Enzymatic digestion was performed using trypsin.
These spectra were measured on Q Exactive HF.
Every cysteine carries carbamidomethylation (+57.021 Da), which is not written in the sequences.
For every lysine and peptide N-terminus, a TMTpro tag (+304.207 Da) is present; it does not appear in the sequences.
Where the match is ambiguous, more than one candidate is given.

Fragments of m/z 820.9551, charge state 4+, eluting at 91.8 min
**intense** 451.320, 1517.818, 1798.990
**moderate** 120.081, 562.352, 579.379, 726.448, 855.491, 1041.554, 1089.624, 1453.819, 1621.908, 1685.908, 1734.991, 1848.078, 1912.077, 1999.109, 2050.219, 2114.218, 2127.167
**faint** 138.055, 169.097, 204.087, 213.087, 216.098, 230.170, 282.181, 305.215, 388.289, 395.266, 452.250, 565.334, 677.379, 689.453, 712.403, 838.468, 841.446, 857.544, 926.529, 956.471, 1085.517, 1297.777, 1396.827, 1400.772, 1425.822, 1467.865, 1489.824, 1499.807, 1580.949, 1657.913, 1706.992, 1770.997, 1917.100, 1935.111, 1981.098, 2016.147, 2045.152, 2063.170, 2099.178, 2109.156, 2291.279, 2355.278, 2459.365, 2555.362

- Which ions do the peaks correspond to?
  {"imm. F": 120.081, "internal-PA": 169.097, "internal-SQ": 216.098, "internal-PAL": 282.181, "tag ion": 305.215, "internal-PALL": 395.266, "y1": 451.320, "b1": 452.250, "y2-NH3": 562.352, "b2": 565.334, "y2": 579.379, "internal-DEK": 677.379, "b3": 712.403, "y3": 726.448, "y4-NH3": 838.468, "b4": 841.446, "y4": 855.491, "y5": 926.529, "b5": 956.471, "y6": 1041.554, "b6": 1085.517, "b7-CH4SO": 1453.819, "a7": 1489.824, "b7-H2O": 1499.807, "b7": 1517.818, "b9-CH4SO": 1621.908, "a9": 1657.913, "b9": 1685.908, "b10-CH4SO": 1734.991, "a10": 1770.997, "b10": 1798.990, "b11-CH4SO": 1848.078, "b11": 1912.077, "b12-CH4SO": 1935.111, "b12-H2O": 1981.098, "b12": 1999.109, "b13-CH4SO": 2063.170, "a13": 2099.178, "b13-H2O": 2109.156, "b13": 2127.167, "b15-CH4SO": 2291.279, "b15": 2355.278, "b17": 2555.362}

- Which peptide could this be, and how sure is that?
  M(+15.99)IFEDEKPALLSQIDAEFQK
Confidence: 0.99

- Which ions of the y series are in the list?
  y1, y2, y3, y4, y5 and y6.

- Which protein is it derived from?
  Cytoskeleton-associated protein 5 (Ckap5, A0A8I6ALB1), residues 792 to 811.

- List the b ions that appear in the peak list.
  b1, b2, b3, b4, b5, b6, b7, b9, b10, b11, b12, b13, b15 and b17.